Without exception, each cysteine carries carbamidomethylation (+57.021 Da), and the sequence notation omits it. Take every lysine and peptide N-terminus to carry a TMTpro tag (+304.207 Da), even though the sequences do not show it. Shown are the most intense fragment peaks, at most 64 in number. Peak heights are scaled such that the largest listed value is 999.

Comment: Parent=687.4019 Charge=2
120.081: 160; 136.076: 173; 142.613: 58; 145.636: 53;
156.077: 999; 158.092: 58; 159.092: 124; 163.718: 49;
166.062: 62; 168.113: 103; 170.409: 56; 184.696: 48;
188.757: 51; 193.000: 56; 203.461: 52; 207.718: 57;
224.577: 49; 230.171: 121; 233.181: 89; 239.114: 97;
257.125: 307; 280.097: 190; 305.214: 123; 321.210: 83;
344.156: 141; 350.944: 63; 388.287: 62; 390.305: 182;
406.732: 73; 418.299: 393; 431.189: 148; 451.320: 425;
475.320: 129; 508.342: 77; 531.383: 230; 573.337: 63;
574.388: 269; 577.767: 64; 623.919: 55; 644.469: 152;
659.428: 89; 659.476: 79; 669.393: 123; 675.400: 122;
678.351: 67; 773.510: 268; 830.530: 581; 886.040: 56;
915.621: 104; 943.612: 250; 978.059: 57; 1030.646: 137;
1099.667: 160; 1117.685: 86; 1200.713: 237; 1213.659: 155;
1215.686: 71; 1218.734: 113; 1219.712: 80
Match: LLLEGISSTH
Confidence: 99%
Theoretical neutral mass: 1372.7887 Da
Error: +0.4 ppm
Intensity explained: 55%
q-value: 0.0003
Observed mass: 1372.789 Da
Fragment matches:
120.081: 160 (unknown); 136.076: 173 (unknown); 142.613: 58 (unknown); 145.636: 53 (unknown);
156.077: 999 (y1); 158.092: 58 (unknown); 159.092: 124 (unknown); 163.718: 49 (unknown);
166.062: 62 (unknown); 168.113: 103 (unknown); 170.409: 56 (unknown); 184.696: 48 (unknown);
188.757: 51 (unknown); 193.000: 56 (unknown); 203.461: 52 (unknown); 207.718: 57 (unknown);
224.577: 49 (unknown); 230.171: 121 (unknown); 233.181: 89 (unknown); 239.114: 97 (y2-H2O);
257.125: 307 (y2); 280.097: 190 (unknown); 305.214: 123 (intact tag); 321.210: 83 (unknown);
344.156: 141 (y3); 350.944: 63 (unknown); 388.287: 62 (unknown); 390.305: 182 (a1);
406.732: 73 (unknown); 418.299: 393 (b1); 431.189: 148 (y4); 451.320: 425 (unknown);
475.320: 129 (unknown); 508.342: 77 (unknown); 531.383: 230 (b2); 573.337: 63 (unknown);
574.388: 269 (unknown); 577.767: 64 (unknown); 623.919: 55 (unknown); 644.469: 152 (b3);
659.428: 89 (unknown); 659.476: 79 (unknown); 669.393: 123 (unknown); 675.400: 122 (unknown);
678.351: 67 (unknown); 773.510: 268 (b4); 830.530: 581 (b5); 886.040: 56 (unknown);
915.621: 104 (a6); 943.612: 250 (b6); 978.059: 57 (unknown); 1030.646: 137 (b7);
1099.667: 160 (b8-H2O); 1117.685: 86 (b8); 1200.713: 237 (b9-H2O); 1213.659: 155 (unknown);
1215.686: 71 (unknown); 1218.734: 113 (b9); 1219.712: 80 (unknown)

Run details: The sample was taken from Mus musculus. Recorded for this sample: extract: streptavidin-enriched biotinylated proteins; fraction: fraction 6. Proteins were cut into peptides with trypsin. Acquired with HCD fragmentation.